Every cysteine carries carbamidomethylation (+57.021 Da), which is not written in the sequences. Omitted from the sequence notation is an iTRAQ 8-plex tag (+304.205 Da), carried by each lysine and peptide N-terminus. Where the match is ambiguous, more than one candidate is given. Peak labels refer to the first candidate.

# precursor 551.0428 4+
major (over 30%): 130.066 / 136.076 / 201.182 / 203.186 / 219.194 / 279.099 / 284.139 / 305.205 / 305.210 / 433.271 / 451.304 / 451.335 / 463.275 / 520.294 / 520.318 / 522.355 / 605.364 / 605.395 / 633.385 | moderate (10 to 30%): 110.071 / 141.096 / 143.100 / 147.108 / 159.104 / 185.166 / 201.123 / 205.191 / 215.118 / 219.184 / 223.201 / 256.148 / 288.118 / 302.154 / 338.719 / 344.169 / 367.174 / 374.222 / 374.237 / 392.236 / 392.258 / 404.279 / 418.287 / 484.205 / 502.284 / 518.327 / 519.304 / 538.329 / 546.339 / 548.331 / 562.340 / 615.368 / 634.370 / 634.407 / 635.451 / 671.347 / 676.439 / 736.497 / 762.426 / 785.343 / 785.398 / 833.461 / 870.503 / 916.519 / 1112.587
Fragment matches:
451.304: y1 +K
676.439: y3 +PQ
338.719: y3²⁺
433.271: b1 +Q
546.339: b2 +I
633.385: b3 +S
762.426: b4 +E
833.461: b5 +A
562.340: y2-NH3
615.368: b3-H2O
605.395: a3
288.118: int SEA
136.076: Imm-Y
305.210: tag ion
Matches:
* QISEAYDVLSDPQK (99%)
Mods: only the fixed ones
Error: -18.9 ppm
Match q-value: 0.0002

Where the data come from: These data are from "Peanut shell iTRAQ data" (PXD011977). Taxonomy: Arachis hypogaea. Conditions of this sample: run type: fraction series; material: shell; extract: high-pH reversed-phase peptide fraction; itraq channels: mixed treatment conditions. The proteins had been digested by trypsin. Mass spectrometer: TripleTOF 5600.